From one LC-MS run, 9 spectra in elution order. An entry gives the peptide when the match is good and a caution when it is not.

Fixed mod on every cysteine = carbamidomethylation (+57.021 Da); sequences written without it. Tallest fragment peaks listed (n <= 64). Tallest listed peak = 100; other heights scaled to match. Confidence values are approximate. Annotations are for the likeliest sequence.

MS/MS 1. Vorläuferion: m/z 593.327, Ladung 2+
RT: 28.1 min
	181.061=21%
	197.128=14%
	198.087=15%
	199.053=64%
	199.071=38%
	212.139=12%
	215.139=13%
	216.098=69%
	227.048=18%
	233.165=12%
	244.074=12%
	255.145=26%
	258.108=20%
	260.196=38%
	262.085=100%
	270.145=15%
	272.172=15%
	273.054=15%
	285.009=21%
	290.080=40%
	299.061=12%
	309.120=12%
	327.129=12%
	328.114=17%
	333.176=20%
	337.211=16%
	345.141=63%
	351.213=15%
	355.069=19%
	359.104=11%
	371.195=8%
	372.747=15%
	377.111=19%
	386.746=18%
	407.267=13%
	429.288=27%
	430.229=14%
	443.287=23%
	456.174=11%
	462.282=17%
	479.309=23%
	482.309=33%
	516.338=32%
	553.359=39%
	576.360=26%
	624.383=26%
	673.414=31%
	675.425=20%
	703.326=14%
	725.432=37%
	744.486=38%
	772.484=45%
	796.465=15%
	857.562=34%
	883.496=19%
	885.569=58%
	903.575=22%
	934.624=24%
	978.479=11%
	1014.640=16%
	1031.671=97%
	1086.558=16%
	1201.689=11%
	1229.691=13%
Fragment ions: none
Sequences that fit: no reliable match

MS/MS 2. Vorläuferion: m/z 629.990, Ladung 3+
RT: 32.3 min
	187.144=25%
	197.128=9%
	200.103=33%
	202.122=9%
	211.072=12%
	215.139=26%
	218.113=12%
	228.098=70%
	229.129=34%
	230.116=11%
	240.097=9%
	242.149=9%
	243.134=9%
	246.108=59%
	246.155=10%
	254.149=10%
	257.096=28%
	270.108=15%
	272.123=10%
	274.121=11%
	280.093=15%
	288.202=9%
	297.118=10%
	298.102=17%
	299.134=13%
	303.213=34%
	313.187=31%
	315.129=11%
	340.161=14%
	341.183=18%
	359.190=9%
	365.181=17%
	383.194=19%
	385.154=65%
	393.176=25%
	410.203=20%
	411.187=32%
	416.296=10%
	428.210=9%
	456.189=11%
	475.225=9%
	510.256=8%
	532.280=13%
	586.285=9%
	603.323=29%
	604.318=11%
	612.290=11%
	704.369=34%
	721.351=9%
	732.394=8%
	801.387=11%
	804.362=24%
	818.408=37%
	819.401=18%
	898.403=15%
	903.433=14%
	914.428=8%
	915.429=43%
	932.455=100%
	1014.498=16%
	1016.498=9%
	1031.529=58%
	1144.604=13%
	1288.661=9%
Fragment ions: none
Sequences that fit: no reliable match

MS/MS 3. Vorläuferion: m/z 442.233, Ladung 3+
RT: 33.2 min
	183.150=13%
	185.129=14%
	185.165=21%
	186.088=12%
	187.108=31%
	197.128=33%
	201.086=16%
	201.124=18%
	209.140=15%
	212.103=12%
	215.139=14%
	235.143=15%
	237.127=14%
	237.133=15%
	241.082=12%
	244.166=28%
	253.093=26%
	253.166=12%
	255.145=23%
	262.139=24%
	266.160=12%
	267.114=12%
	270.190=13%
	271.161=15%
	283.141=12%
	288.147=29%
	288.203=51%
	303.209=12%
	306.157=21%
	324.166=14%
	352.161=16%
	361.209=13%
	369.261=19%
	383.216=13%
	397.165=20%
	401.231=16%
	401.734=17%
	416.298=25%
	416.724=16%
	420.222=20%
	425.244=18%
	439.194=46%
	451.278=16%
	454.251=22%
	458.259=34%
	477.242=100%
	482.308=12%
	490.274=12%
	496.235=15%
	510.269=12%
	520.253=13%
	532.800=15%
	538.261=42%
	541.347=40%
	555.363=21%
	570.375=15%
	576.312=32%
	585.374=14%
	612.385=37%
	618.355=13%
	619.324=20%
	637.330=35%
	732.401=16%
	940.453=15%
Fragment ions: none
Sequences that fit: none found

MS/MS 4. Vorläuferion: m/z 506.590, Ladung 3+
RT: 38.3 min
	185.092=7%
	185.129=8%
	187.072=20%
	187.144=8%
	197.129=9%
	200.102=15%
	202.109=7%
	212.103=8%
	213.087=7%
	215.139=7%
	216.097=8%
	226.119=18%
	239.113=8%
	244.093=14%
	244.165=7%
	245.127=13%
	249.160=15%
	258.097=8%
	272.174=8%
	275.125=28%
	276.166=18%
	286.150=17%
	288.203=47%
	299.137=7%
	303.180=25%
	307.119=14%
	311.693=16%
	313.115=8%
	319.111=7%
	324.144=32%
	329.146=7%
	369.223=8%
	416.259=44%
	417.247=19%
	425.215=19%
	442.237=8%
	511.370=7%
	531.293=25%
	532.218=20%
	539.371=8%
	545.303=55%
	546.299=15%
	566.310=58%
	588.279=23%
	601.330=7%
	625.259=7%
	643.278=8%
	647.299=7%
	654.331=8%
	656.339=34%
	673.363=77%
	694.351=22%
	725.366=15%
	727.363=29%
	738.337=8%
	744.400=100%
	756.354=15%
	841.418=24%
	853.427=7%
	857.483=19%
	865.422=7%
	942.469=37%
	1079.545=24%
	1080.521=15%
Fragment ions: y6 744.400 | y5 673.363 | y4 545.303 | y3 416.259 | y5-NH3 656.339 | y2 303.180 | y7 857.483 | y2-NH3 286.150 | b9-H2O 756.354 | internal GEG 244.093 | b3-H2O 212.103 | internal ASG 216.097 | internal AQE 329.146
Sequences that fit:
* AASGEGSTLAQELQR - probable
Source protein: Uncharacterized protein (LMXM_18_1360, E9ARS0)

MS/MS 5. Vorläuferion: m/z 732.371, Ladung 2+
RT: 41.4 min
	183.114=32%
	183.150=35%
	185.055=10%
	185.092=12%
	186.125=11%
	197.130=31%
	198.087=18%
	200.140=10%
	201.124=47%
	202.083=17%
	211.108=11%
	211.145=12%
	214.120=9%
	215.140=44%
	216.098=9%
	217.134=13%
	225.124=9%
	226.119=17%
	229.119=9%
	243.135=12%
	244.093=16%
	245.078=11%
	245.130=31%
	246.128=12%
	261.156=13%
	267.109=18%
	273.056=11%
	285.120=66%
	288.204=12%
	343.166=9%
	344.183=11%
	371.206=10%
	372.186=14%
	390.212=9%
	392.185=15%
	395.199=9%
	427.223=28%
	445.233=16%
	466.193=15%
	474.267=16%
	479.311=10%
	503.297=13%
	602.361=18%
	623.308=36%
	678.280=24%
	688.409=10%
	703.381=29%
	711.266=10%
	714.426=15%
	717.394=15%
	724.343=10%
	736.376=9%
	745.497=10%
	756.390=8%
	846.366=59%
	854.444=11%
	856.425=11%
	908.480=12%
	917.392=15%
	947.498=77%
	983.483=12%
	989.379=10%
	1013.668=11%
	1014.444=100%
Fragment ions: none
Sequences that fit: unidentified

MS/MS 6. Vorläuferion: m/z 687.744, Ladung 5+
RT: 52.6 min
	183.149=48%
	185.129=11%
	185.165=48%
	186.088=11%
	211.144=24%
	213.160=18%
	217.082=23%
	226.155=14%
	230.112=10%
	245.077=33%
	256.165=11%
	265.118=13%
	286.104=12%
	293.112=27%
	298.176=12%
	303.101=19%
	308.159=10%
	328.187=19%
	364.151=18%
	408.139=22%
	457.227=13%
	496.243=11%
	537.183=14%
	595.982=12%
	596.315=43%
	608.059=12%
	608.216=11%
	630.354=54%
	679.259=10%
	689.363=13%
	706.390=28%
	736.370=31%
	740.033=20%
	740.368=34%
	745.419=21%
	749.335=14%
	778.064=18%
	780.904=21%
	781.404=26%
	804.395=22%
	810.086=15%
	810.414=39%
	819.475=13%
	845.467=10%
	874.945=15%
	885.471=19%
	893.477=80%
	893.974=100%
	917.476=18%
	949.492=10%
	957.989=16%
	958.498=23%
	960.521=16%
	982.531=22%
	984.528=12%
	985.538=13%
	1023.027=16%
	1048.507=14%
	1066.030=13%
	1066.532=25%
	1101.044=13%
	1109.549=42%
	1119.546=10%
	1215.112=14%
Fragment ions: none
Sequences that fit: no reliable match

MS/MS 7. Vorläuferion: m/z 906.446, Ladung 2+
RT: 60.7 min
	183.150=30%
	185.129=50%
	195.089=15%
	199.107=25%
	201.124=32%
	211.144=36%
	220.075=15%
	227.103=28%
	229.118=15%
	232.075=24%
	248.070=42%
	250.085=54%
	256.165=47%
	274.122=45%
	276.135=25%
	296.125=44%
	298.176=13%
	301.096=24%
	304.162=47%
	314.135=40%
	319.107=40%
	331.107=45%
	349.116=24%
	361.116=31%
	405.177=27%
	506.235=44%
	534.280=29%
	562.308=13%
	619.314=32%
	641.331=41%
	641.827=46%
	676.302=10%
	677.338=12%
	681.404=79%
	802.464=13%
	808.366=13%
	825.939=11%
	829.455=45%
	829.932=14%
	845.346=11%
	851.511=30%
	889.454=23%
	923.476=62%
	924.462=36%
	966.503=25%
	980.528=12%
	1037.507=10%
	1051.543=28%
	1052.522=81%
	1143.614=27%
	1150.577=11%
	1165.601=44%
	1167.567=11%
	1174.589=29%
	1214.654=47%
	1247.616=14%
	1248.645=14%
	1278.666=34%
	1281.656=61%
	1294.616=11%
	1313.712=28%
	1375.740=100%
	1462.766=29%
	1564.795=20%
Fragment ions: y2 304.162 | y9 1051.543 | b3 405.177 | b2 276.135
Sequences that fit:
* FQELQDAYVVLSDER - favoured
Likely interfering peptide: ALNSLVAYEGIPPNVVR (2+, m/z 906.51): b2 185.129 | y6 681.404 | y8 851.511 | y10 1143.614 | y11 1214.654

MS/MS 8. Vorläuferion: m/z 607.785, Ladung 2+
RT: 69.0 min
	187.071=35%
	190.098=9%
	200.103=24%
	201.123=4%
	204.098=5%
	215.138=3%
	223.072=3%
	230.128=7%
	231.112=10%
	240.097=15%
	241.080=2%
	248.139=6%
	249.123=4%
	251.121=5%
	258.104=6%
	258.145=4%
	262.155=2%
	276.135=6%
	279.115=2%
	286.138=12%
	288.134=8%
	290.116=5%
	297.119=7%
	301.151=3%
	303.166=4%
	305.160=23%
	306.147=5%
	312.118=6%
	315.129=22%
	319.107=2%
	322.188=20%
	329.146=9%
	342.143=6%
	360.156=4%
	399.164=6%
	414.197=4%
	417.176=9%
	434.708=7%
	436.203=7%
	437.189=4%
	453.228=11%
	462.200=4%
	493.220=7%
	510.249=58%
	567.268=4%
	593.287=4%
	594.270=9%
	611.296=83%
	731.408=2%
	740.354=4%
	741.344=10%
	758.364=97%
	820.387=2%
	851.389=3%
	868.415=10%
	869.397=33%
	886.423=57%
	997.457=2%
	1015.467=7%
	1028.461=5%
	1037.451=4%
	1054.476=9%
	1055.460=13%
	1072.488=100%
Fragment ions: none
Sequences that fit: unassigned

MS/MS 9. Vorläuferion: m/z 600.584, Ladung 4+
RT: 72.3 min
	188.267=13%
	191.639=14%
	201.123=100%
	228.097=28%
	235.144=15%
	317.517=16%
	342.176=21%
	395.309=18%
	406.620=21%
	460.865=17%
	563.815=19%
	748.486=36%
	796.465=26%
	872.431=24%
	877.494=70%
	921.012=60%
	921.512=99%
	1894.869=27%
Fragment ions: b2 201.123 | y15 2+ iso1 921.512 | y14 2+ 877.494 | y15 2+ 921.012 | y6 748.486
Sequences that fit:
* SLASSLSYVMVRDELPLLLHR - uncertain

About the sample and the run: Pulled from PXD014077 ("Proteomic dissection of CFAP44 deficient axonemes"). This sample is of Leishmania mexicana MHOM/GT/2001/U1103 origin. Promastigotes extracted with 1% octylglucoside, then 1M NaCl; flagellar skeletons purified by sucrose gradient centrifugation; FASP tryptic digestion; LC-MS/MS on Q Exactive; label-free quantitation (SINQ). The proteins had been digested by trypsin. The measurements used Q Exactive as the mass spectrometer and HCD for fragmentation.